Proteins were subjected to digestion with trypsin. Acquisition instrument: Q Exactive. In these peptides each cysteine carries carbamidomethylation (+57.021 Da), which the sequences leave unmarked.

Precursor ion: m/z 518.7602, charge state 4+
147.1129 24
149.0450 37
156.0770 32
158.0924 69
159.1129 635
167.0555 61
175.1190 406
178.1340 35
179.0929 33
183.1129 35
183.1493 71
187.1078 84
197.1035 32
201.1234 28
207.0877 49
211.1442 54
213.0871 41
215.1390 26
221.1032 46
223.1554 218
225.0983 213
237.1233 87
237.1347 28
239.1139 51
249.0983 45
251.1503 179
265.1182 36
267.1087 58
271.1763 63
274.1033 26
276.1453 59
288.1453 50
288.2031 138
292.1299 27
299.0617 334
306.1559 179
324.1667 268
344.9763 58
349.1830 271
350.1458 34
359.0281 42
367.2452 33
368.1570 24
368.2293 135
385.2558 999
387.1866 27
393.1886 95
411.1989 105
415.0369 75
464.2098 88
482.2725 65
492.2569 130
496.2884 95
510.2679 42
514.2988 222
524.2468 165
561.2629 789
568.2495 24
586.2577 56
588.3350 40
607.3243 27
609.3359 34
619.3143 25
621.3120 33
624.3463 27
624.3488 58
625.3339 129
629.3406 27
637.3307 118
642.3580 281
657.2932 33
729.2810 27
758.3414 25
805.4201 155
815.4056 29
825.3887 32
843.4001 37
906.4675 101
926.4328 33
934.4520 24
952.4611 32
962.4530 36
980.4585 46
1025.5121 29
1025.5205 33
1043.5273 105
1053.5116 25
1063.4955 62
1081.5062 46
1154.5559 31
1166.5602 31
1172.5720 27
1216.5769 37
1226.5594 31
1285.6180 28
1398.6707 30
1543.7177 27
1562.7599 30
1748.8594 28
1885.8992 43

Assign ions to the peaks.
158.0924 -> y1-NH3+, 159.1129 -> a2+, 175.1190 -> y1+, 183.1493 -> int(PL-CO), 187.1078 -> b2+, 197.1035 -> int(HS-CO), 207.0877 -> int(HS-H2O), 211.1442 -> int(PL), 221.1032 -> int(HT-H2O), 225.0983 -> int(HS), 237.1233 -> int(TY-CO), 237.1347 -> int(VH), 239.1139 -> int(HT), 249.0983 -> int(EH-H2O), 265.1182 -> int(TY), 267.1087 -> int(EH), 271.1763 -> y2-NH3+, 288.2031 -> y2+, 292.1299 -> int(YQ), 306.1559 -> b3-H2O+, 324.1667 -> b3+, 350.1458 -> int(EHT-H2O), 367.2452 -> y3-H2O+, 368.1570 -> int(EHT), 368.2293 -> y3-NH3+, 385.2558 -> y3+, 393.1886 -> b4-H2O+, 411.1989 -> b4+, 482.2725 -> a5+, 492.2569 -> b5-H2O+, 496.2884 -> y4-H2O+, 510.2679 -> b5+, 514.2988 -> y4+, 624.3463 -> y5-H2O+, 625.3339 -> y5-NH3+, 642.3580 -> y5+, 805.4201 -> y6+, 906.4675 -> y7+, 934.4520 -> y15-H2O++, 1025.5205 -> y8-H2O+, 1043.5273 -> y8+, 1154.5559 -> y9-H2O+, 1166.5602 -> b10+, 1172.5720 -> y9+, 1398.6707 -> y11-NH3+, 1562.7599 -> y12+, 1748.8594 -> y14+

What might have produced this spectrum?
SVHSVFDKEHTYQEPLR [0.99]

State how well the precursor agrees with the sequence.
The calculated m/z is 518.7604, so the error is -0.3 ppm.

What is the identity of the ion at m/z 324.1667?
m/z 324.1667 is assigned as b3+, that is, the first 3 residues (SVH), charge 1+.

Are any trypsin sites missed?
Missed cleavage count: 1; located after K8.

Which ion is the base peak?
m/z 385.2558 is labelled y3+, which refers to the last 3 residues (PLR), charge 1+.